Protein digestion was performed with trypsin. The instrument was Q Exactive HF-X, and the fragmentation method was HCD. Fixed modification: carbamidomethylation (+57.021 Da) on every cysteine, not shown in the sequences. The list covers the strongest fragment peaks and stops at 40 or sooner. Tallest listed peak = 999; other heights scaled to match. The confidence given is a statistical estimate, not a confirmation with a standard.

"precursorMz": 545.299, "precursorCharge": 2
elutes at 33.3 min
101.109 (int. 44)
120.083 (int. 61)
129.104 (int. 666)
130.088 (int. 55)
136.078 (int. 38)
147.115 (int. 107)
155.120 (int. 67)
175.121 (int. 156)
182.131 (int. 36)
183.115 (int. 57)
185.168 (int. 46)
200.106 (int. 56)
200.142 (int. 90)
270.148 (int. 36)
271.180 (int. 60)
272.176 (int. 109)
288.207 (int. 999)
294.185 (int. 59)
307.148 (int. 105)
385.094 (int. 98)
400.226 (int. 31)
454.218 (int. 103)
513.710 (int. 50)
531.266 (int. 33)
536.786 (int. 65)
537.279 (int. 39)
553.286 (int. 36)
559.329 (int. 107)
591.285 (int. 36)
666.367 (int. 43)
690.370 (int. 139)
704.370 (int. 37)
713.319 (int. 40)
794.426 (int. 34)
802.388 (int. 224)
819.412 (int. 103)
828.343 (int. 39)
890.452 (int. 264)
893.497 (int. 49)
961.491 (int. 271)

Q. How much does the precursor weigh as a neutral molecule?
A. Computed: 1088.583 Da. Method: (m/z − 1.00728) × 2.

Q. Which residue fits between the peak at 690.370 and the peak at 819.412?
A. Between the peaks lies a gap of 129.042, matching glutamate (E), for which the residue mass is 129.043.

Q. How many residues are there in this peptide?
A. It has 10 residues.

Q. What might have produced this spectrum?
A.
1. KAAEMGVDIR: 0.99

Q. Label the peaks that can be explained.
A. 101.109 a1, 175.121 y1, 182.131 b2-H2O, 183.115 b2-NH3, 200.142 b2, 271.180 b3, 288.207 y2, 400.226 b4, 531.266 b5, 536.786 parent-NH3^2, 559.329 y5, 690.370 y6, 802.388 b8, 819.412 y7, 890.452 y8, 961.491 y9

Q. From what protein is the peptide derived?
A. Fructose-specific PTS transporter subunit EIIC (MX635_06115, A0AAW8R9E6, Carnobacterium divergens), residues 199 to 208; number of other genes with the same peptide: 2.

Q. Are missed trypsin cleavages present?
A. The sequence shows 1: after K1.

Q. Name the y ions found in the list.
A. y1, y2, y5, y6, y7, y8 and y9.

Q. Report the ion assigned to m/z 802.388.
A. Ion: b8. m/z: 802.388. Corresponds to the first 8 residues (KAAEMGVD), charge 1+.